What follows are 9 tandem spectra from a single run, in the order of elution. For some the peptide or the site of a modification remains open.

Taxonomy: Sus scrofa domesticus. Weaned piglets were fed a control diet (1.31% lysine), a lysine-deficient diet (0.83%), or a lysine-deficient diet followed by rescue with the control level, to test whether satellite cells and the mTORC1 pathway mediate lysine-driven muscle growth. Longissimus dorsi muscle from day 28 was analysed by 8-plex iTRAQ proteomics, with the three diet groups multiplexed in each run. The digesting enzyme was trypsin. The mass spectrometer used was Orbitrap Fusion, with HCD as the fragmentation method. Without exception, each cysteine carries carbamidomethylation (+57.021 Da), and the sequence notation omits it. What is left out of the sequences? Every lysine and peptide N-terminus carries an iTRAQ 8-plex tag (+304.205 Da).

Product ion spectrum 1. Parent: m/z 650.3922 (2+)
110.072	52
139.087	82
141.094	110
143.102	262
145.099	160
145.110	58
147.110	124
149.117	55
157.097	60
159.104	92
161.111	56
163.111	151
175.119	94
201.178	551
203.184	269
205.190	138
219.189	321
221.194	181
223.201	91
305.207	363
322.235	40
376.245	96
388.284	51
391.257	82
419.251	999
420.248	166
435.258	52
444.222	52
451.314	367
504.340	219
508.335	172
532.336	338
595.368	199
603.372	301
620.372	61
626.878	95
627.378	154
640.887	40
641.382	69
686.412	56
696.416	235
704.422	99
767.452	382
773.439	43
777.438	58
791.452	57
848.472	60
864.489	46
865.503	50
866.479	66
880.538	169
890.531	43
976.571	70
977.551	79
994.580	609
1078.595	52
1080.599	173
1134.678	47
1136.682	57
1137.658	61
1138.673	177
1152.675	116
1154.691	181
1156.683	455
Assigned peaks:
y(1) +K: 451.314
y(2) +G: 508.335
y(3) +S: 595.368
y(4) +T: 696.416
y(5) +A: 767.452
y(6) +I: 880.538
b(1) +N: 419.251
b(2) +I: 532.336
b(3) +A: 603.372
b(4) +T: 704.422
b(5) +S: 791.452
b(6) +G: 848.472
b(4)-H2O: 686.412
b(5)-H2O: 773.439
a(1): 391.257
a(2): 504.340
precursor-H2O 2+: 640.887
precursor-NH3 2+: 641.382
Proposed peptides:
1. NIATSGK picked at isotope +1, probability 0.99
Elemental formula: C42[13C]14H99N15[15N]2O17
Explained intensity: 38%

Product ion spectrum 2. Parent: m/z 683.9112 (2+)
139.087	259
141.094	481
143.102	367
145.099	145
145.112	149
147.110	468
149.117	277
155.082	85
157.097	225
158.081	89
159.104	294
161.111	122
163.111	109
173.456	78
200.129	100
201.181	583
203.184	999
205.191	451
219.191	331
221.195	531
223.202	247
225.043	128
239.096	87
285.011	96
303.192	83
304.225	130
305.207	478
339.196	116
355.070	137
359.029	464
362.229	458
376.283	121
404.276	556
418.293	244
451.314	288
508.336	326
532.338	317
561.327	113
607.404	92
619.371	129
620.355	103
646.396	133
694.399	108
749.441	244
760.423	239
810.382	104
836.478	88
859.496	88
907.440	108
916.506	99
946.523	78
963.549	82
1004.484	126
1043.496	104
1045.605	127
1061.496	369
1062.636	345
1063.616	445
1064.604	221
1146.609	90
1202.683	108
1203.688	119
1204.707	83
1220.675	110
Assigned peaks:
y(1) +K: 451.314
y(2) +G: 508.336
y(3) +V: 607.404
y(6) +QNN: 963.549
b(1) +V: 404.276
b(2) +Q: 532.338
b(4) +NN: 760.423
b(5) +V: 859.496
b(6) +G: 916.506
y(6)-NH3: 946.523
a(1): 376.283
Proposed peptides:
1. VQNNVGK, probability 0.98
Elemental formula: C45[13C]14H103N17[15N]2O17
Explained intensity: 16%

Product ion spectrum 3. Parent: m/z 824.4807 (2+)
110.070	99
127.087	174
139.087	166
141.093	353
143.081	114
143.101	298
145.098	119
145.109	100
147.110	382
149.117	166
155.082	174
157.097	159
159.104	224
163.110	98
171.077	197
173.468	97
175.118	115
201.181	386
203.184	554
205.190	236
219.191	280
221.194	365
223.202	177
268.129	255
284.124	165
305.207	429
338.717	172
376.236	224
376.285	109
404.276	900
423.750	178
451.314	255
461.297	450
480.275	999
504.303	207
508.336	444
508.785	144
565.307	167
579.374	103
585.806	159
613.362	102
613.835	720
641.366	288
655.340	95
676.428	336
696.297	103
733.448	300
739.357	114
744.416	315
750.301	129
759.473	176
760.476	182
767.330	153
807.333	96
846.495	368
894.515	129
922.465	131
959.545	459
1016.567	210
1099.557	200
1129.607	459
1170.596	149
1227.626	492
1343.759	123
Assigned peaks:
y(1) +K: 451.314
y(2) +G: 508.336
y(6): 894.515
b(2) +AQ: 504.303
b(3) +H: 641.366
a(3): 613.362
Imm-H: 110.070
Proposed peptides:
1. AQHIASIDGK, probability 0.60

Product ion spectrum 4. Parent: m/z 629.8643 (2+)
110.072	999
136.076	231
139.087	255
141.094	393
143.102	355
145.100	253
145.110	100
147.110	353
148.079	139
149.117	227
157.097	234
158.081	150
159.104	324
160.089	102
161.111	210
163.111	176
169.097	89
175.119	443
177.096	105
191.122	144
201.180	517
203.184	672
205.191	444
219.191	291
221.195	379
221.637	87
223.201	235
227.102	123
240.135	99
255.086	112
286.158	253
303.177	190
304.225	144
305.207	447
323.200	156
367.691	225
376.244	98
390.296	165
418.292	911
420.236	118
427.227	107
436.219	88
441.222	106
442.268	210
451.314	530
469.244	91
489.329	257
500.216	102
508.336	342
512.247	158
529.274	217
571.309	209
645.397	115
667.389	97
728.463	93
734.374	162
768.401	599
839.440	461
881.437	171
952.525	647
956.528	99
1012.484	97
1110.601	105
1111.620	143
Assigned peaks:
y(1) +R: 175.119
y(3) +AG: 303.177
y(5) +PE: 529.274
y(8) +PAA: 768.401
y(9) +A: 839.440
b(2) +LA: 489.329
b(5) +PAA: 728.463
y(5)-NH3: 512.247
int. APA: 240.135
Proposed peptides:
1. LAPAAPEAGR picked at isotope +2, probability 0.99
Elemental formula: C48[13C]7H93N16[15N]O16
Explained intensity: 16%

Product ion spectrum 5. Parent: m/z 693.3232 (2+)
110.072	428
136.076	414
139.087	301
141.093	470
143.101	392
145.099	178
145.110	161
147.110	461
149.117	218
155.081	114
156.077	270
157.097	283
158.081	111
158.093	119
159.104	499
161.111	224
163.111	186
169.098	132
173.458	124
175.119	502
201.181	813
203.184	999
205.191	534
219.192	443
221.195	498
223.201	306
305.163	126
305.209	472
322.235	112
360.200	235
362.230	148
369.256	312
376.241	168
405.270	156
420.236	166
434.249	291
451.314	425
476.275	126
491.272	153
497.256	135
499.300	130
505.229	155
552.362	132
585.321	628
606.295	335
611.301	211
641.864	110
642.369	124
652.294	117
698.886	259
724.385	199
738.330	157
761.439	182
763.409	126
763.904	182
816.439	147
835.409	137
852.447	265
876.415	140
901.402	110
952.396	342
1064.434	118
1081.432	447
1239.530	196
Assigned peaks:
y(1) +R: 175.119
y(7): 952.396
b(1) +E: 434.249
b(2) +G: 491.272
b(4) +CS: 738.330
b(5) +Y: 901.402
y(1)-NH3: 158.093
y(2)-NH3: 305.163
Imm-Y: 136.076
whole tag: 305.209
Proposed peptides:
1. EGCSYYFR, probability 0.65

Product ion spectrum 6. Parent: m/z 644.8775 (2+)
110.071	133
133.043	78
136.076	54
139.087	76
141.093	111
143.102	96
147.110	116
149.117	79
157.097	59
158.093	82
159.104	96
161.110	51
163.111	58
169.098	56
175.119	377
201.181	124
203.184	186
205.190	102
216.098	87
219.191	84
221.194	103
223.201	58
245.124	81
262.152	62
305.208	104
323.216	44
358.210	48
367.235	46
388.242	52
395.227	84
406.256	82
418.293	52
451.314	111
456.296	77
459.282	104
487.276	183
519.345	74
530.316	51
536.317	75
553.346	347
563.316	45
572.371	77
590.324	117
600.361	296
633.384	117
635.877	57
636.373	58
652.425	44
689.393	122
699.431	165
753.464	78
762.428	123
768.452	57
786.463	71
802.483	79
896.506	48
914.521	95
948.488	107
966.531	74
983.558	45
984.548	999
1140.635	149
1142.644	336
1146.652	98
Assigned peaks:
y(1) +R: 175.119
y(2) +S: 262.152
y(5) +SQL: 590.324
y(6) +V: 689.393
y(7) +L: 802.483
b(2) +E[Dehydrated]A: 487.276
b(3) +L: 600.361
b(4) +V: 699.431
b(5) +S: 786.463
b(6) +Q: 914.521
y(1)-NH3: 158.093
y(2)-NH3: 245.124
y(3)-NH3: 358.210
b(5)-H2O: 768.452
b(6)-H2O: 896.506
a(2): 459.282
a(3): 572.371
precursor-H2O 2+: 635.877
precursor-NH3 2+: 636.373
Proposed peptides:
1. E[Dehydrated]ALVSQLSR, probability 0.90
Elemental formula: C49[13C]7H97N16[15N]O17
Explained intensity: 29%

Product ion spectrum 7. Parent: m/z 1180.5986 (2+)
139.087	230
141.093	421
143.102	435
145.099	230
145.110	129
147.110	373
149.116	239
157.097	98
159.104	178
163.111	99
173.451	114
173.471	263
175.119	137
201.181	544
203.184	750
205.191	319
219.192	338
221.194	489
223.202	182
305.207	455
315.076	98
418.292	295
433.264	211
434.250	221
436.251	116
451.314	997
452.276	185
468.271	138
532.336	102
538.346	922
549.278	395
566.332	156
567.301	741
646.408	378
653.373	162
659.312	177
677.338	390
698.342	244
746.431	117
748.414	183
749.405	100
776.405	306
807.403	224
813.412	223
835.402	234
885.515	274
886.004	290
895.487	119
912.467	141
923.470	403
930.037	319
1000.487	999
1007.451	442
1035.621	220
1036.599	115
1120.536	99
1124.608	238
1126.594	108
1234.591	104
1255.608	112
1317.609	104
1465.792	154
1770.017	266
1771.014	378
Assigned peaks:
y(1) +K: 451.314
y(2) +S: 538.346
y(3) +N[Deamidated]: 653.373
y(4) +C: 813.412
y(5) +V: 912.467
y(7) +TI: 1126.594
b(1) +F: 452.276
b(2) +D: 567.301
b(3) +M: 698.342
b(4) +H: 835.402
b(6) +GD: 1007.451
b(7) +I: 1120.536
b(8) +N: 1234.591
b(9)-H2O: 1317.609
b(9)-H2O 2+: 659.312
a(4): 807.403
Proposed peptides:
1. FDMHGDINTIVCN[Deamidated]SK, probability 0.99
Elemental formula: C87[13C]14H162N26[15N]2O32S2
Explained intensity: 28%

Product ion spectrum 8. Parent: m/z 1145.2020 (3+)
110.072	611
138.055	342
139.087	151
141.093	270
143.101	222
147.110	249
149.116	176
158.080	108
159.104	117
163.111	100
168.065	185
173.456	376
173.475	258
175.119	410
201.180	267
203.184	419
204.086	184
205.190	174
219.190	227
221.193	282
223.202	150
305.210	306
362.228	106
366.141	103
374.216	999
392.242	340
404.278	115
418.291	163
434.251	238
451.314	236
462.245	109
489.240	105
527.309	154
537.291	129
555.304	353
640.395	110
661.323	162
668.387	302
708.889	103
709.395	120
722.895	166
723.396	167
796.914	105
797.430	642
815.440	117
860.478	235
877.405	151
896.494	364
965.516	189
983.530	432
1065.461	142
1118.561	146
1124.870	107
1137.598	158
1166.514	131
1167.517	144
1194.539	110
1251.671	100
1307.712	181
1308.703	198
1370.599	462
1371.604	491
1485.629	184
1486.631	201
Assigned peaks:
y(1) +R: 175.119
y(3) +AQ: 374.216
y(4) +D: 489.240
y(6) +TA: 661.323
y(8) +SE: 877.405
y(10) +GM: 1065.461
y(11) +T: 1166.514
y(13) +GF: 1370.599
y(14) +N[Deamidated]: 1485.629
b(1) +S: 392.242
b(2) +Y: 555.304
b(3) +I: 668.387
b(4) +E: 797.430
b(5) +V: 896.494
b(6) +S: 983.530
b(8) +PG: 1137.598
b(10) +LG: 1307.712
b(11) 2+ +H: 722.895
b(2)-H2O: 537.291
b(6)-H2O: 965.516
a(2): 527.309
a(3): 640.395
int. PGLGH: 462.245
Imm-H: 110.072
whole tag: 305.210
b(11) 2+ 13C: 723.396
y(11) 13C: 1167.517
y(13) 13C: 1371.604
y(14) 13C: 1486.631
Proposed peptides:
1. SYIEVSPGLGHM[Oxidation]TQQN[Deamidated]GFTGMSETADAQR, probability 0.90
Elemental formula: C137[13C]7H225N40[15N]O52S2
Explained intensity: 56%

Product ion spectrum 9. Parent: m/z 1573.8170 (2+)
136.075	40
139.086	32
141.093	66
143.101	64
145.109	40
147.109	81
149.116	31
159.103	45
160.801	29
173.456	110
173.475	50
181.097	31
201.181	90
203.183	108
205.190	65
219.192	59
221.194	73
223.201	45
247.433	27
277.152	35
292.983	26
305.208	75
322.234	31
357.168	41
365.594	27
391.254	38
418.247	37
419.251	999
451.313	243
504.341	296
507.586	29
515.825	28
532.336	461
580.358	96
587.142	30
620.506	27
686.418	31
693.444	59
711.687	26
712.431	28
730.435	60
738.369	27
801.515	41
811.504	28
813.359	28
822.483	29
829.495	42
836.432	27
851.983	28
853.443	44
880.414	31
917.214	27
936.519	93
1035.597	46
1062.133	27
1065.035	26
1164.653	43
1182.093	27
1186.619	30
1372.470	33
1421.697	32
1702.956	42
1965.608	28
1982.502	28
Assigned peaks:
y(1) +K: 451.313
y(2) +E: 580.358
y(3) +L: 693.444
y(4) +E: 822.483
y(5) +N: 936.519
y(6) +V: 1035.597
y(7) +E: 1164.653
b(1) +N: 419.251
b(2) +I: 532.336
b(4) +PT: 730.435
b(5) +V: 829.495
b(8) +NEN: 1186.619
b(4)-H2O: 712.431
b(5)-H2O: 811.504
a(1): 391.254
a(2): 504.341
int. YL: 277.152
Imm-Y: 136.075
whole tag: 305.208
Proposed peptides:
1. NIPTVNENLENYYLEVNELEK picked at isotope +1, probability 0.55
2. NIPTVNENLEN[Deamidated]YYLEVNELEK, probability 0.35